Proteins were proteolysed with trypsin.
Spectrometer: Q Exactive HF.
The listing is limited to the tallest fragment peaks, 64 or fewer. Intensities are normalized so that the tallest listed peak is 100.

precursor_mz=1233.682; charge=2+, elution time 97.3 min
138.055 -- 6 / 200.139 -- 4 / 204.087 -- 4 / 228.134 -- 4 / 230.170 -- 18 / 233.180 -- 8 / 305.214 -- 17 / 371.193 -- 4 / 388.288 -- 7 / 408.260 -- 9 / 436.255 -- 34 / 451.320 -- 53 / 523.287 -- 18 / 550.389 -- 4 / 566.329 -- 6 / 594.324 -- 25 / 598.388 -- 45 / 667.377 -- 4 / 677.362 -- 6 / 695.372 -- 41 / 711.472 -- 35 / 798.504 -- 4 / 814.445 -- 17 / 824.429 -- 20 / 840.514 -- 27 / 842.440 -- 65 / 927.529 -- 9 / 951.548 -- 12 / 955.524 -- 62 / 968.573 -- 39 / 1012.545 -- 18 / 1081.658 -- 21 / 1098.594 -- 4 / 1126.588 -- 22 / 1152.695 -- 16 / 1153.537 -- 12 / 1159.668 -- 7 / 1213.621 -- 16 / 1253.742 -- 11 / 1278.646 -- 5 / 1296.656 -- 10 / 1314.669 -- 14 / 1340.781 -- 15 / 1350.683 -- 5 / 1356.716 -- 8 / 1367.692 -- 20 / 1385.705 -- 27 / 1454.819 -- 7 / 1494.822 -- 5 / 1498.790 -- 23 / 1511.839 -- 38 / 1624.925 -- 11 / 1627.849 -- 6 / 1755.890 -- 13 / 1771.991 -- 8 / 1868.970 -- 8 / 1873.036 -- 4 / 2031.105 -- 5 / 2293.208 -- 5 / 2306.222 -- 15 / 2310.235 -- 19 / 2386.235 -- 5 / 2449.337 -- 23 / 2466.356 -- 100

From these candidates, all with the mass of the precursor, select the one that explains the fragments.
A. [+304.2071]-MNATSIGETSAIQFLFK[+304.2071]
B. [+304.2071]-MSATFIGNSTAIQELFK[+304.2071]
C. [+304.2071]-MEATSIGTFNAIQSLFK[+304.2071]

Candidate B, [+304.2071]-MSATFIGNSTAIQELFK[+304.2071].

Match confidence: 98%
Annotation: p+ 2466.356; b5+ 842.440; b6+ 955.524; y1+ 451.320; y2+ 598.388; b4+ 695.372; y5+ 968.573; y11+ 1511.839; y3+ 711.472; b1+ 436.255; y4+ 840.514; b11+ 1385.705; b3+ 594.324; b12+ 1498.790; b8+ 1126.588; y6+ 1081.658; b11-H2O+ 1367.692; b5-H2O+ 824.429; b7+ 1012.545; b2+ 523.287; a5+ 814.445; whole tag 305.214; b9+ 1213.621; y7+ 1152.695; y9+ 1340.781; b10+ 1314.669; b14+ 1755.890; y5-NH3+ 951.548; y8+ 1253.742; y12+ 1624.925; b10-H2O+ 1296.656; a1+ 408.260; a6+ 927.529; y13+ 1771.991; b15+ 1868.970; y10+ 1454.819; a3+ 566.329; b4-H2O+ 677.362; y11-NH3+ 1494.822; y16+ 2031.105; y14+ 1873.036; a8+ 1098.594; a4+ 667.377; int(IQE) 371.193